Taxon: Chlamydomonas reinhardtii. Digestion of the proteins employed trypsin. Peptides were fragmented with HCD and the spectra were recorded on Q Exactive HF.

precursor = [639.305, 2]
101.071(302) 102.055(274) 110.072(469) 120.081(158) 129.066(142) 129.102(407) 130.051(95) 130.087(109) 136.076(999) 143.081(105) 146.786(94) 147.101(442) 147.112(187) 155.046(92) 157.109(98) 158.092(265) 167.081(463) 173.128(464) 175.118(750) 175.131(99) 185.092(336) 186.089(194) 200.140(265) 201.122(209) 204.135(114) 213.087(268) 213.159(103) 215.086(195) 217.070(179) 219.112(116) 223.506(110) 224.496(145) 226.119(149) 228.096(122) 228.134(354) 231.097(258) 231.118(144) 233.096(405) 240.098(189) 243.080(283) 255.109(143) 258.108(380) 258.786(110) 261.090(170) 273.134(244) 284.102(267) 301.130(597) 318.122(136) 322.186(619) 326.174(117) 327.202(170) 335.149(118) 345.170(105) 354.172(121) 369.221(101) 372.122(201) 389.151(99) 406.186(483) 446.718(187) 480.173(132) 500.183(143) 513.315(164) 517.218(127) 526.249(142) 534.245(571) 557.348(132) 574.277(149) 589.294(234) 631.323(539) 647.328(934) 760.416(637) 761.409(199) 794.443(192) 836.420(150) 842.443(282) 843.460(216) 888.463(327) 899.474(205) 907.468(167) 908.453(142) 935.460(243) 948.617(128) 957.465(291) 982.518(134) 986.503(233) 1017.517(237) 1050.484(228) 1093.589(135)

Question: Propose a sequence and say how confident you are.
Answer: EMEQLLQAC(+57.02)R
Confidence in the match: near certain, 99%

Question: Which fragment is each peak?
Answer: 175.118 = y1+, 335.149 = y2+, 406.186 = y3+, 534.245 = y4+, 647.328 = y5+, 760.416 = y6+, 888.463 = y7+, 1017.517 = y8+, 261.090 = b2+, 157.109 = y1-H2O+, 158.092 = y1-NH3+, 318.122 = y2-NH3+, 517.218 = y4-NH3+, 243.080 = b2-H2O+, 372.122 = b3-H2O+, 500.183 = b4-H2O+, 102.055 = a1+, 233.096 = a2+, 389.151 = internal MEQ, 101.071 = Q immonium

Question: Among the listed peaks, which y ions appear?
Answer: y1, y2, y3, y4, y5, y6, y7 and y8.